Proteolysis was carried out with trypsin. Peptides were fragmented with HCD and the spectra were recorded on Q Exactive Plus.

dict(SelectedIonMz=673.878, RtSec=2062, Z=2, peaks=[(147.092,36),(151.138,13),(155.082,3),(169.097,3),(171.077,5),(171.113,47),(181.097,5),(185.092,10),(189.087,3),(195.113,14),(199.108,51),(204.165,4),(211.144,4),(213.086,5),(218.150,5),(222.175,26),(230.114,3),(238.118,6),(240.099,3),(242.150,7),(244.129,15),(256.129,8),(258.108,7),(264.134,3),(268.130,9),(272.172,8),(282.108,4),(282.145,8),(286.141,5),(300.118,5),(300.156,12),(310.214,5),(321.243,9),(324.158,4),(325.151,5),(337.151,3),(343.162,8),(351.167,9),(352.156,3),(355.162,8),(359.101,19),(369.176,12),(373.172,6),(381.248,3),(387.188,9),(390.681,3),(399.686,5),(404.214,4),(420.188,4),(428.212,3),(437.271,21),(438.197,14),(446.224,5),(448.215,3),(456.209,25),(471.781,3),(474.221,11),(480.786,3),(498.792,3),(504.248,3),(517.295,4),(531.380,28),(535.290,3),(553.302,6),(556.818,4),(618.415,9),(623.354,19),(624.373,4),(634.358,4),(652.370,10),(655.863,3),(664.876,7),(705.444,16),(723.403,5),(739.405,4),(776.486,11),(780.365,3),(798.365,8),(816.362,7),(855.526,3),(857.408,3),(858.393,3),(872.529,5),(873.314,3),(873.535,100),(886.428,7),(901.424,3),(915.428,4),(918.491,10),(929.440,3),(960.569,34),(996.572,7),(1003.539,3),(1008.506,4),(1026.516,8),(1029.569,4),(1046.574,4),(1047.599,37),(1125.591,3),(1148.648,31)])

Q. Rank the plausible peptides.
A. TPTSSPASSPLVAK(+4.03)
Assignment confidence: 0.99

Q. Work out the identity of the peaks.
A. y1 = 151.14, int(PA) = 169.10, int(TS-H2O) = 171.08, a2 = 171.11, b2-H2O = 181.10, int(SP) = 185.09, int(TS) = 189.09, b2 = 199.11, y2-H2O = 204.17, int(PL) = 211.14, y2 = 222.18, int(SPA-H2O) = 238.12, int(SPA) = 256.13, int(PTS-H2O) = 268.13, b3-H2O = 282.15, int(PTS) = 286.14, b3 = 300.16, int(PLV) = 310.21, y3 = 321.24, int(SSPA) = 343.16, b4-H2O = 369.18, int(PTSS) = 373.17, int(PLVA) = 381.25, b4 = 387.19, y9²⁺ = 437.27, a5 = 446.22, b5-H2O = 456.21, y10-H2O²⁺ = 471.78, b5 = 474.22, y10²⁺ = 480.79, y5 = 531.38, int(PASSPL) = 553.30, y6 = 618.42, y13²⁺ = 623.35, precursor-H2O²⁺ = 664.88, y7 = 705.44, y8 = 776.49, b9-H2O = 798.37, y9-H2O = 855.53, y9 = 873.54, y10 = 960.57, b11-H2O = 1008.51, b11 = 1026.52, y11 = 1047.60, y12 = 1148.65

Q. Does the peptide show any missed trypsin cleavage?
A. No missed cleavages.

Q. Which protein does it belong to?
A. Ribosomal RNA processing protein 1 homolog B (RRP1B, Q14684), residues 728 to 741.

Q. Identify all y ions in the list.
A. y1, y2, y3, y5, y6, y7, y8, y9, y10, y11, y12 and y13.